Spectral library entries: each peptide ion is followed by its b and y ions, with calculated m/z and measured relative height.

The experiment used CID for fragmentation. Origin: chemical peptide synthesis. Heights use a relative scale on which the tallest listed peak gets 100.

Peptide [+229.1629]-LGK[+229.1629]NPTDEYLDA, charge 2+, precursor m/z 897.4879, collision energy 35
peak 343.254 1 [b1]
peak 535.342 3 [b6^2]
peak 592.856 61 [b7^2]
peak 657.377 23 [b8^2]
peak 725.299 10 [y6]
peak 738.909 34 [b9^2]
peak 757.534 2 [b3]
peak 795.451 33 [b10^2]
peak 826.346 5 [y7]
peak 852.964 100 [b11^2]
peak 871.577 6 [b4]
peak 923.399 2 [y8]
peak 1184.704 3 [b7]
peak 1451.722 2 [y11]

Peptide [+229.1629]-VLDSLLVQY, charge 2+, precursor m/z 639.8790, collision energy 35
peak 310.140 36 [y2]
peak 409.208 12 [y3]
peak 522.292 4 [y4]
peak 557.350 2 [b3]
peak 757.466 23 [b5]
peak 870.550 86 [b6]
peak 969.618 100 [b7]
peak 1097.677 4 [b8]

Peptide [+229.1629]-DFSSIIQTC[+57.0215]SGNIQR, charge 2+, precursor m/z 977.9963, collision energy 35
peak 303.178 1 [y2]
peak 345.197 32 [b1]
peak 416.262 3 [y3]
peak 417.698 2 [y7^2]
peak 492.266 16 [b2]
peak 530.305 5 [y4]
peak 579.298 20 [b3]
peak 587.326 11 [y5]
peak 588.793 5 [y10^2]
peak 645.335 1 [y11^2]
peak 666.330 48 [b4]
peak 674.358 16 [y6]
peak 732.367 2 [y13^2]
peak 779.414 64 [b5]
peak 805.901 4 [y14^2]
peak 834.389 32 [y7]
peak 892.498 63 [b6]
peak 935.436 84 [y8]
peak 1020.556 41 [b7]
peak 1063.495 65 [y9]
peak 1121.604 9 [b8]
peak 1176.579 100 [y10]
peak 1281.635 6 [b9]
peak 1289.663 18 [y11]
peak 1368.667 3 [b10]
peak 1376.695 18 [y12]
peak 1425.688 4 [b11]
peak 1463.727 15 [y13]
peak 1539.731 6 [b12]
peak 1610.796 18 [y14]
peak 1652.815 4 [b13]
peak 1780.874 10 [b14]

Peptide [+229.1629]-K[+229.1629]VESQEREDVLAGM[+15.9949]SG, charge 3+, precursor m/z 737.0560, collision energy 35
peak 408.273 9 [b3^2]
peak 515.818 3 [b5^2]
peak 551.249 3 [y6]
peak 580.340 9 [b6^2]
peak 650.318 6 [y7]
peak 658.390 3 [b7^2]
peak 686.497 3 [b2]
peak 722.912 6 [b8^2]
peak 780.425 69 [b9^2]
peak 815.539 3 [b3]
peak 829.959 47 [b10^2]
peak 886.501 94 [b11^2]
peak 922.020 100 [b12^2]
peak 950.531 75 [b13^2]
peak 1024.048 25 [b14^2]

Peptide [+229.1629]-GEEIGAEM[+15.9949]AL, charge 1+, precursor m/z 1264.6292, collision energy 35
peak 416.234 10 [b2]
peak 545.277 34 [b3]
peak 658.361 46 [b4]
peak 715.382 25 [b5]
peak 720.360 3 [y7]
peak 786.419 43 [b6]
peak 849.402 2 [y8]
peak 915.462 100 [b7]
peak 1062.497 42 [b8]
peak 1133.535 69 [b9]

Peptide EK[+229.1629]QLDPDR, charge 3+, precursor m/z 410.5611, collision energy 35
peak 175.119 14 [y1]
peak 194.103 17 [y3^2]
peak 244.158 5 [b2^2]
peak 251.616 12 [y4^2]
peak 290.146 5 [y2]
peak 308.158 48 [y5^2]
peak 364.729 43 [b4^2]
peak 372.188 31 [y6^2]
peak 387.199 100 [y3]
peak 422.242 26 [b5^2]
peak 470.769 12 [b6^2]
peak 487.308 31 [b2]
peak 502.226 93 [y4]
peak 528.282 10 [b7^2]
peak 550.817 2 [y7^2]
peak 615.310 38 [y5]

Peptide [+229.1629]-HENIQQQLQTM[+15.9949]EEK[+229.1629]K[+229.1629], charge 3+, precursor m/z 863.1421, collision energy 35
peak 367.229 100 [b1]
peak 376.276 50 [y1]
peak 496.272 50 [b2]
peak 554.291 50 [b7^2]
peak 610.315 50 [b3]
peak 723.399 50 [b4]
peak 798.904 50 [b11^2]
peak 851.457 50 [b5]
peak 1046.577 100 [y13^2]
peak 1106.575 50 [b14^2]
peak 1107.574 50 [b7]

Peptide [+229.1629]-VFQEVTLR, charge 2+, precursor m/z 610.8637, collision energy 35
peak 175.119 7 [y1]
peak 288.203 6 [y2]
peak 329.239 39 [b1]
peak 373.214 2 [y6^2]
peak 389.251 7 [y3]
peak 476.307 21 [b2]
peak 488.319 79 [y4]
peak 604.366 16 [b3]
peak 617.362 6 [y5]
peak 733.408 100 [b4]
peak 745.420 13 [y6]
peak 832.477 44 [b5]
peak 892.489 94 [y7]
peak 933.524 46 [b6]
peak 1046.608 20 [b7]

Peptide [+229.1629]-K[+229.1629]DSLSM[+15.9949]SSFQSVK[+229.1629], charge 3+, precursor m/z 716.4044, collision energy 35
peak 351.731 62 [b2^2]
peak 376.276 62 [y1]
peak 451.789 12 [b4^2]
peak 475.344 38 [y2]
peak 495.305 12 [b5^2]
peak 562.376 100 [y3]
peak 568.823 25 [b6^2]
peak 612.339 25 [b7^2]
peak 655.855 50 [b8^2]
peak 690.435 62 [y4]
peak 702.455 12 [b2]
peak 729.389 25 [b9^2]
peak 793.418 62 [b10^2]
peak 836.934 25 [b11^2]
peak 837.503 62 [y5]
peak 886.469 25 [b12^2]
peak 902.571 12 [b4]
peak 924.535 25 [y6]
peak 1011.567 12 [y7]
peak 1445.751 12 [y11]

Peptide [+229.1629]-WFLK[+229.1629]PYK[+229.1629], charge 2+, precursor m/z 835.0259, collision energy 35
peak 376.276 21 [y1]
peak 416.250 19 [b1]
peak 497.328 8 [y4^2]
peak 517.334 4 [b4^2]
peak 539.339 6 [y2]
peak 553.871 2 [y5^2]
peak 563.318 19 [b2]
peak 627.405 24 [y6^2]
peak 636.392 100 [y3]
peak 647.392 8 [b6^2]
peak 676.402 21 [b3]
peak 993.650 24 [y4]
peak 1033.660 75 [b4]
peak 1106.734 17 [y5]
peak 1253.802 28 [y6]
peak 1293.776 5 [b6]

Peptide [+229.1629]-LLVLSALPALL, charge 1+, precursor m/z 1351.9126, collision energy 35
peak 456.338 3 [b2]
peak 555.407 7 [b3]
peak 668.491 9 [b4]
peak 755.523 10 [b5]
peak 826.560 32 [b6]
peak 939.644 100 [b7]
peak 1036.697 2 [b8]
peak 1107.734 16 [b9]
peak 1220.818 38 [b10]